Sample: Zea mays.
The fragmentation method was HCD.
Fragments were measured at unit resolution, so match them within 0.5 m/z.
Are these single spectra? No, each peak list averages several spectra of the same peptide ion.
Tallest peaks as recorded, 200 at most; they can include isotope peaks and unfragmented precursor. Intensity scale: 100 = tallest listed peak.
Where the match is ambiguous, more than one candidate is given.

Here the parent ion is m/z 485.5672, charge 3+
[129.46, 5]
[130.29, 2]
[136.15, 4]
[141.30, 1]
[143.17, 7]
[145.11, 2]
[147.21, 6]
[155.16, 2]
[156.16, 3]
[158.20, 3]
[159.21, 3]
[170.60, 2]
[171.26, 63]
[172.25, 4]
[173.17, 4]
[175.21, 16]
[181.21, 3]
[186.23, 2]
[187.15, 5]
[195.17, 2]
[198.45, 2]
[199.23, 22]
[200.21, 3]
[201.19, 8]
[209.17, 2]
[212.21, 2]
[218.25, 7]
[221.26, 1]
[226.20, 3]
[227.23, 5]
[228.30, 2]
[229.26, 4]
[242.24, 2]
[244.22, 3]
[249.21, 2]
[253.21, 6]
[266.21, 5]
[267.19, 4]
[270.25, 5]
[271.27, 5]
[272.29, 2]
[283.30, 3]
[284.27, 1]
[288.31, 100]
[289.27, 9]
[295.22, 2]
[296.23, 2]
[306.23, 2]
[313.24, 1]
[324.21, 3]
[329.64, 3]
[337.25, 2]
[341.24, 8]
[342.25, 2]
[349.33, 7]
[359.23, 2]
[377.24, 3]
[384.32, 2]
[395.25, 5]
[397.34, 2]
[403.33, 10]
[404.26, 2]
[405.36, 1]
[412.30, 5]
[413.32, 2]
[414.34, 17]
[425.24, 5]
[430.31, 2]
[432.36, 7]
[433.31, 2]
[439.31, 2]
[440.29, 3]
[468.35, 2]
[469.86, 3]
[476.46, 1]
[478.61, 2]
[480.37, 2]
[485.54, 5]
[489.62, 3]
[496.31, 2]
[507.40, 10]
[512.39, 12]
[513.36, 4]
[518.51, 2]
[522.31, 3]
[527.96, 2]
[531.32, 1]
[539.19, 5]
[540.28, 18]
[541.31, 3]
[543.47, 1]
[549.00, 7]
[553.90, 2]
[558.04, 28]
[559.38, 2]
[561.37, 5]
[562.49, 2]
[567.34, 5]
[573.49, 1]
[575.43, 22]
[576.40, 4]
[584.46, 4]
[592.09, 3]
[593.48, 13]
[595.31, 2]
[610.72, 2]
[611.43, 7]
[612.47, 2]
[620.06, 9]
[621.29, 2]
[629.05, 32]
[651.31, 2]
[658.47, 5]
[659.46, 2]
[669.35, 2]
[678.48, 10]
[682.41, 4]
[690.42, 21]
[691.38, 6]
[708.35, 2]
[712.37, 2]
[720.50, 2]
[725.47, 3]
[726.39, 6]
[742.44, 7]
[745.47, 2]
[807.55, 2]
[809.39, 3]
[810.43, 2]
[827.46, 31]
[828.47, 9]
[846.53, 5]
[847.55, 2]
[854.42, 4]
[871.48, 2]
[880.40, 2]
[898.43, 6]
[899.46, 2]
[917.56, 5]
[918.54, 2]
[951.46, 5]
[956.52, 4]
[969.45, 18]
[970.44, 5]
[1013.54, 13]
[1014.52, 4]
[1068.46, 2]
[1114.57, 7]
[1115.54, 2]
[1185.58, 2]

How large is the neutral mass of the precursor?
1453.680 Da = 3 × (m/z − 1.00728).

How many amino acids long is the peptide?
A total of 14 residues.

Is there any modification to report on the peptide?
No.

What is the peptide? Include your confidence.
#1 VVAATGEHDGDDLR | confident, 99%

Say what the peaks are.
288.31 -> y2, 171.26 -> a2, 629.05 -> y12²⁺, 827.46 -> y7, 558.04 -> y10²⁺, 199.23 -> b2, 575.43 -> y5, 690.42 -> y6, 414.34 -> y7²⁺ or a5, 175.21 -> y1, 593.48 -> y11²⁺, 1013.54 -> y9, 678.48 -> y13²⁺, 403.33 -> y3, 507.40 -> y9²⁺, 620.06 -> y12-H2O²⁺, 828.47 -> y7 isotope, 341.24 -> b4, 1114.57 -> y10, 691.38 -> y6 isotope, 1014.52 -> y9 isotope, 956.52 -> y8, 576.40 -> y5 isotope, 158.20 -> y1-NH3, 181.21 -> b2-H2O, 1115.54 -> y10 isotope, 404.26 -> y3 isotope

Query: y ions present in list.
y1, y2, y3, y5, y6, y7, y8, y9, y10, y11, y12 and y13.

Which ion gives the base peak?
The ion at m/z 288.31 is y2, corresponding to the last 2 residues (LR), charge 1+.

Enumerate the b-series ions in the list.
b2 and b4.

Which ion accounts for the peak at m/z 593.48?
That's y11²⁺ at m/z 593.48, in other words the last 11 residues (ATGEHDGDDLR), charge 2+.